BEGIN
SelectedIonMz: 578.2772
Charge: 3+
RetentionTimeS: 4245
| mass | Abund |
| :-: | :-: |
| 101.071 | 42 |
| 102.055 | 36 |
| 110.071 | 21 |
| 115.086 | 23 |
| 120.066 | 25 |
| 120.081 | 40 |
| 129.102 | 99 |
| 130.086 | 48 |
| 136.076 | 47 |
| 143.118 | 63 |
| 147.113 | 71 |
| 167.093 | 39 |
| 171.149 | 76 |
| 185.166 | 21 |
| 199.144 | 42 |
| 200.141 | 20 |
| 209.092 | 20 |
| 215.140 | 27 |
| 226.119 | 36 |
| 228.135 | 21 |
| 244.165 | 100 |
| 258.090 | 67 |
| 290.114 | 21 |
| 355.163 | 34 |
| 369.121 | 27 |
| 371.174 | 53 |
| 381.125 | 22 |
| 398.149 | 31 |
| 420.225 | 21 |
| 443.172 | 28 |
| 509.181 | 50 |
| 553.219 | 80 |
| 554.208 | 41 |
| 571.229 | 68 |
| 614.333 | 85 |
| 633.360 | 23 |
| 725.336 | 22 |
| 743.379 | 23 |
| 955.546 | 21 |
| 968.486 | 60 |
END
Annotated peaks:
101.071 imm. Q
102.055 imm. E
129.102 y1-H2O
130.086 y1-NH3
147.113 y1
244.165 y2
355.163 int PQE
371.174 int PC[Carbamidomethyl]I
420.225 int QPPP
443.172 b3
553.219 b4-H2O
554.208 b4-NH3
571.229 b4
614.333 y5
743.379 y6
968.486 y8
Peptide: [Carbamidomethyl]-QPC[Carbamidomethyl]QPPPQEPC[Carbamidomethyl]IPK (65%)
Observed mass: 1731.810 Da

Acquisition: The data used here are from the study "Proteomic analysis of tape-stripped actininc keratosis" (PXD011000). In terms of species, the sample is from Homo sapiens. Recorded for this sample: material: skin stratum corneum (tape strip); clinical group: actinic keratosis lesion. Digestion enzyme: trypsin. Mass spectrometer Q Exactive, fragmentation HCD.